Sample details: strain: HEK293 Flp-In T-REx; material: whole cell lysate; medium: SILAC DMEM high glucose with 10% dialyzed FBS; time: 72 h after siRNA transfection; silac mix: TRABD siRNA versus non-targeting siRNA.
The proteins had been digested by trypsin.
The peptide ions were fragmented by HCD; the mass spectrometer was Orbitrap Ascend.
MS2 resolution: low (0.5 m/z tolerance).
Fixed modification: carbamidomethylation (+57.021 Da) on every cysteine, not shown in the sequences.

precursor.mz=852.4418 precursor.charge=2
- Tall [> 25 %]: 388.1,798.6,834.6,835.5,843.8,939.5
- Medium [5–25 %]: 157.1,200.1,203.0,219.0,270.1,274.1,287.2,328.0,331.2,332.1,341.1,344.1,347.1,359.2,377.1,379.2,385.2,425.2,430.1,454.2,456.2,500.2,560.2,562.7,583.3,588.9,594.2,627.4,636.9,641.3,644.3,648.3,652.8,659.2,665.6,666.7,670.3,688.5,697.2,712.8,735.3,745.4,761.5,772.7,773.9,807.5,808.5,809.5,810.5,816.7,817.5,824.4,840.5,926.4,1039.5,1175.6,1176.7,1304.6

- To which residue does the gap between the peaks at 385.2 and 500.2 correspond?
  The separation is 115.0, consistent with aspartate (D) at residue mass 115.0.

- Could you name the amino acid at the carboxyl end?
  K = lysine.

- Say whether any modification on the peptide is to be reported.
  Yes, the peptide has a heavy SILAC label on K15.

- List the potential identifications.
  * QASIQHIQNAIDTEK(+8.01) (99%)

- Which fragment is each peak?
  y3 = 385.2, y4 = 500.2, y8 = 926.4, y9 = 1039.5, y10++ = 588.9, y11 = 1304.6, y11++ = 652.8, b2 = 200.1, b3 = 287.2, b3-NH3 = 270.1, b6-NH3 = 648.3, precursor-H2O++ = 843.8

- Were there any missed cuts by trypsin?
  None.

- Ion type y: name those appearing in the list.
  y3, y4, y8, y9, y10 and y11.

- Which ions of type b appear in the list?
  b2 and b3.

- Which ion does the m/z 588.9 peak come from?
  m/z 588.9 is due to y10++, that is, the last 10 residues (HIQNAIDTEK), charge 2+.